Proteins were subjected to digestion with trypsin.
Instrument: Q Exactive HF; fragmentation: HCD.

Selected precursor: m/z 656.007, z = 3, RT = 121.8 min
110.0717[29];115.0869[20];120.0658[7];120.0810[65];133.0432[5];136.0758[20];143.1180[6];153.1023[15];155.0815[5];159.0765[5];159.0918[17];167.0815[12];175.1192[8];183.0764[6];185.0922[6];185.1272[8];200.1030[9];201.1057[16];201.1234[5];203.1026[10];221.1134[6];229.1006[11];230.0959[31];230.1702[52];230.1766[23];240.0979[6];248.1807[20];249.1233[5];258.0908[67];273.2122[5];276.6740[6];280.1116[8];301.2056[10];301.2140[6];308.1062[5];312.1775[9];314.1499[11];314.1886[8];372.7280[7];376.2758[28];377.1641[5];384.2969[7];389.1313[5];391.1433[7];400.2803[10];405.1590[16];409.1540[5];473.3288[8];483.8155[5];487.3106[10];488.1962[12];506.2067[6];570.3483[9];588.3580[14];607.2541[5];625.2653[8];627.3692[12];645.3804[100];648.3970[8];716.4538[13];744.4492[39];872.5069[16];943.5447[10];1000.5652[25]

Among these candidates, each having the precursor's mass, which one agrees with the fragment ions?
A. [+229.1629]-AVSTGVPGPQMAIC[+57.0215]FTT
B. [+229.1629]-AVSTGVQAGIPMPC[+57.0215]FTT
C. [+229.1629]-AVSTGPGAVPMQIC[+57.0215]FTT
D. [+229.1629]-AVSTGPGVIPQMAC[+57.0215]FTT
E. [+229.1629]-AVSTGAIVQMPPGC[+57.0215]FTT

[+229.1629]-AVSTGVQAGIPMPC[+57.0215]FTT, listed as B. Counting the matched b and y ions gives 8 for A, 12 for B, 7 for C, 7 for D and 7 for E.

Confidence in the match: 99%
Peak annotations:
120.07: y1
221.11: y2
625.27: y5
301.21: b1
400.28: b2
487.31: b3
588.36: b4
645.38: b5
744.45: b6
872.51: b7
943.54: b8
1000.57: b9
203.10: y2-H2O
607.25: y5-H2O
570.35: b4-H2O
627.37: b5-H2O
273.21: a1
716.45: a6
389.13: internal MPC[+57.0215]
391.14: internal C[+57.0215]FT-H2O
405.16: internal PC[+57.0215]F
409.15: internal C[+57.0215]FT
506.21: internal PC[+57.0215]FT
120.08: imm F
133.04: imm C(cam)
230.17: whole tag